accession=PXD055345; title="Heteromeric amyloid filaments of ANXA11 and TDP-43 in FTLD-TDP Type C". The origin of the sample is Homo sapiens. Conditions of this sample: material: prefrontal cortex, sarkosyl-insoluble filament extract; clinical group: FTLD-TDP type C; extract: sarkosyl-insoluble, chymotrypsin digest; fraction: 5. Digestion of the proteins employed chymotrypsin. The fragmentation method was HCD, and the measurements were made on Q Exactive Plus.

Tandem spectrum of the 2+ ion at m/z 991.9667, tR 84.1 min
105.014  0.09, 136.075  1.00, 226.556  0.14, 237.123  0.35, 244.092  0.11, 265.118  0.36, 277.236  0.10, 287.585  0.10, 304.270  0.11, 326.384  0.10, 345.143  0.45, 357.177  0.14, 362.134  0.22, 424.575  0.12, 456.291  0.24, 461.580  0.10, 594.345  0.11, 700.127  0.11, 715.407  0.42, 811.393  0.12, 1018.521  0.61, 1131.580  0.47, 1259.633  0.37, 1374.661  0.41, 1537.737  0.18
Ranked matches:
* SRIVTSASTDLQDYTYY: 90%
Chemical formula: C87H131N21O32 | Precursor mass error: -4.1 ppm | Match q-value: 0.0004 | Organism: Homo sapiens | Measured neutral mass: 1981.919 Da
Labelled peaks: imm(Y) at 136.075; int(YT-28) at 237.123; int(QD) at 244.092; int(YT) at 265.118; y2 at 345.143; int(DLQ) at 357.177; b4 at 456.291; b7 at 715.407; b15-17^2 at 811.393; b10 at 1018.521; b11 at 1131.580; b13 at 1374.661; b14 at 1537.737